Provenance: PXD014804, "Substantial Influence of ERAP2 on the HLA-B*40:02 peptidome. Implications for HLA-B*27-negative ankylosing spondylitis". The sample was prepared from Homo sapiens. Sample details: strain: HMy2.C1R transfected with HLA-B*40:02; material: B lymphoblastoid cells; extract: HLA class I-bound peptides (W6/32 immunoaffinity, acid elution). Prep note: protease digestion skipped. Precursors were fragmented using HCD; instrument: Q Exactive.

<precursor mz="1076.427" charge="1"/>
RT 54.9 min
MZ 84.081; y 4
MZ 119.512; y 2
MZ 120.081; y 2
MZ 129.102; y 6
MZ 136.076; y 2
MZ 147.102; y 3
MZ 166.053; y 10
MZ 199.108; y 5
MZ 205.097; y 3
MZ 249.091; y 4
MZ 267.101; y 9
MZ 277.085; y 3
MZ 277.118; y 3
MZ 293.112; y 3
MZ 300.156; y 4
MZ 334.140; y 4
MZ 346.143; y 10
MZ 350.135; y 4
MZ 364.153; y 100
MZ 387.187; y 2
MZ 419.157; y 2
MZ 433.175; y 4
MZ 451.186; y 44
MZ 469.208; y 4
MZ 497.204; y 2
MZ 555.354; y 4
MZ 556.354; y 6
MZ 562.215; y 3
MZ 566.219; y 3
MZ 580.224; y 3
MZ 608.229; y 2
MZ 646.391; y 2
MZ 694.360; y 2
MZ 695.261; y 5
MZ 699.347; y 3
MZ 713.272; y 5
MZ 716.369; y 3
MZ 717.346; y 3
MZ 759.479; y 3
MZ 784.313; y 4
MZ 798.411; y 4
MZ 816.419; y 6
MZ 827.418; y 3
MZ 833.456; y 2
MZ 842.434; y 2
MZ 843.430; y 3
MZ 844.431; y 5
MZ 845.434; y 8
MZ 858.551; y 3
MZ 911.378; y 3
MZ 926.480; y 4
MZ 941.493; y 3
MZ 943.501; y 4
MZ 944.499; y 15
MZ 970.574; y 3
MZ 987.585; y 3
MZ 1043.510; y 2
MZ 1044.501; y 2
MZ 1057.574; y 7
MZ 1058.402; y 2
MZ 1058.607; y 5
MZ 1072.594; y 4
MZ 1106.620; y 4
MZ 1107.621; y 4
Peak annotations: 166.053 is y1 +M(+15.99); 267.101 is y2 +T; 364.153 is y3 +P; 451.186 is y4 +S; 580.224 is y5 +E; 784.313 is y7 +GF; 293.112 is b2 +YE; 350.135 is b3 +G; 497.204 is b4 +F; 713.272 is b6 +ES; 911.378 is b8 +PT; 249.091 is y2-H2O; 300.156 is y3-CH4SO; 346.143 is y3-H2O; 387.187 is y4-CH4SO; 433.175 is y4-H2O; 562.215 is y5-H2O; 608.229 is b5-H2O; 695.261 is b6-H2O; 469.208 is a4; 1058.402 is p-H2O; 199.108 is PT internal; 205.097 is GF internal; 277.118 is FE internal; 334.140 is EGF internal; 120.081 is F immonium; 136.076 is Y immonium
Suggested sequence: YEGFESPTM(+15.99)
Confidence: almost certain, 99%
Chemical formula: C47H65N9O18S
Monoisotopic mass: 1075.4168 Da
Intensity explained: 63%
Backbone bonds with an ion: 7 of 8
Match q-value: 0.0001
Precursor neutral mass: 1075.420 Da